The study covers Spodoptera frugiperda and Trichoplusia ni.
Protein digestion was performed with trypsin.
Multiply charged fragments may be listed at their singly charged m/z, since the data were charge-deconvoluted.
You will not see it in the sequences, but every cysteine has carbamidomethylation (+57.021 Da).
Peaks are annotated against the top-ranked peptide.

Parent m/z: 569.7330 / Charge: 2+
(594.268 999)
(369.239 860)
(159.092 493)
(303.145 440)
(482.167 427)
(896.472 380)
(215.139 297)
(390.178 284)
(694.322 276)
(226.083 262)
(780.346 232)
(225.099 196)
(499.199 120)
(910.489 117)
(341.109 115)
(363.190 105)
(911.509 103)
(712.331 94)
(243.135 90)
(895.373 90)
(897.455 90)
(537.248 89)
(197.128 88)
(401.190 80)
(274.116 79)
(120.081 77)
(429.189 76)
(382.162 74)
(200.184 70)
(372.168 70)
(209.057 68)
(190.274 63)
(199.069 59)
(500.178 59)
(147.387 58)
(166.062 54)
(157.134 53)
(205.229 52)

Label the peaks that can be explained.
303.145 y2, 390.178 y3, 537.248 y4, 594.268 y5, 780.346 y6, 895.373 y7, 372.168 y3-H2O, 226.083 b2-H2O, 341.109 b3-H2O, 225.099 int. SH, 429.189 int. GFSH, 120.081 Imm-F, 159.092 Imm-W

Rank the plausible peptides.
ENDWGFSHF
Reliability: 99%
Other candidates: none found

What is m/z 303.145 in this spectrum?
At m/z 303.145 the ion is y2, which denotes the last 2 residues (HF), charge 1+.